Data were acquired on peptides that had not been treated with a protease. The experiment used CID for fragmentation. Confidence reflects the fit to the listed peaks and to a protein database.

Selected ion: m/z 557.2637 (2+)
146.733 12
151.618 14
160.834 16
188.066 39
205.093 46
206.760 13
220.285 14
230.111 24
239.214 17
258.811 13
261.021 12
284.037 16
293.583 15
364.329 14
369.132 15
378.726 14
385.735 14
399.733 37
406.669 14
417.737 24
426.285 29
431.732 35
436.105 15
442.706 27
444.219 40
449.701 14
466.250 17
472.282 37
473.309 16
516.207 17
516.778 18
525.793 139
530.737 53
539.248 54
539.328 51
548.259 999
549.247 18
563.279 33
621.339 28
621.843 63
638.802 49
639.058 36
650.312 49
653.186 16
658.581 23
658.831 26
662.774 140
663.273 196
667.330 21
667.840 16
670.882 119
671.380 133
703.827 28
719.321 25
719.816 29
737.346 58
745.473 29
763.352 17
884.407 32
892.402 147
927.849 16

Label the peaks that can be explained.
y1	205.093
y4	563.279
y5	650.312
y6	737.346
y7	884.407
y7++	442.706
b2	230.111
y6-H2O	719.321
b7-NH3	763.352
b8-NH3	892.402
parent-H2O++	548.259

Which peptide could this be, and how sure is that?
1. QTFSSKTEW - 99%

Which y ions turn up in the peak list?
y1, y4, y5, y6 and y7.

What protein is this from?
Pre-mRNA-processing-splicing factor 8 (PRPF8, Q6P2Q9), residues 2065 to 2073.

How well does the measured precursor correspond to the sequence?
Theoretical m/z 557.2642; mass error -0.9 ppm.

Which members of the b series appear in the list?
b2.